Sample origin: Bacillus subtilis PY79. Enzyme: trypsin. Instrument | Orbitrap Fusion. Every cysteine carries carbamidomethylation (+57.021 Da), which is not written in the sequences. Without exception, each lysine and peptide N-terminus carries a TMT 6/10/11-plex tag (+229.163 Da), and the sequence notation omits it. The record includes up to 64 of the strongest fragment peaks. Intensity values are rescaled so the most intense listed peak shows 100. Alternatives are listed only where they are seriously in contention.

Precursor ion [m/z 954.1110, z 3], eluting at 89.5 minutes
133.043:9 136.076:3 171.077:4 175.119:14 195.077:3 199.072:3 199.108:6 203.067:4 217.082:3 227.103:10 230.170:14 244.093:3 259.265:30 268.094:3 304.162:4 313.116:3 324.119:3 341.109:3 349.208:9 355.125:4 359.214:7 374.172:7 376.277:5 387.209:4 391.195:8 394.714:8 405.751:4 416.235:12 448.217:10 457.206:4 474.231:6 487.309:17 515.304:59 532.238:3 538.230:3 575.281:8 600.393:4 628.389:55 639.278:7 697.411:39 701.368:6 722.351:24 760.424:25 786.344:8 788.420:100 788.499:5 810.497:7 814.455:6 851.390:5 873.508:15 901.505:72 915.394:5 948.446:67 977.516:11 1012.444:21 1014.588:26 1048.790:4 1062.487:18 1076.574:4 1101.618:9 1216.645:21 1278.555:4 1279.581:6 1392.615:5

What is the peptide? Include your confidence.
EGVLCLLSDSTNSENPEFTM[+15.9949]SER (high, 99%)

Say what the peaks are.
175.119 = y1 | 304.162 = y2 | 391.195 = y3 | 538.230 = y4 | 639.278 = y5 | 786.344 = y6 | 915.394 = y7 | 1012.444 = y8 | 359.214 = b1 | 416.235 = b2 | 515.304 = b3 | 628.389 = b4 | 788.420 = b5 | 901.505 = b6 | 1014.588 = b7 | 1101.618 = b8 | 1216.645 = b9 | 374.172 = y3-NH3 | 474.231 = y4-CH4SO | 575.281 = y5-CH4SO | 722.351 = y6-CH4SO | 851.390 = y7-CH4SO | 1062.487 = y9-CH4SO | 1278.555 = y11-CH4SO | 1392.615 = y12-CH4SO | 487.309 = a3 | 600.393 = a4 | 760.424 = a5 | 873.508 = a6 | 948.446 = p-NH3+++ | 199.072 = internal-SE-H2O | 199.108 = internal-PE-CO | 203.067 = internal-SD | 217.082 = internal-SE | 227.103 = internal-PE | 244.093 = internal-EN | 387.209 = internal-LCL | 133.043 = imm C(cam) | 230.170 = tag ion

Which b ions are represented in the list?
b1, b2, b3, b4, b5, b6, b7, b8 and b9.

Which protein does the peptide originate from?
Ribonuclease J1 (rnjA, Q45493), residues 187 to 209.

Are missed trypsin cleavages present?
The peptide contains none.

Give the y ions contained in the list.
y1, y2, y3, y4, y5, y6, y7 and y8.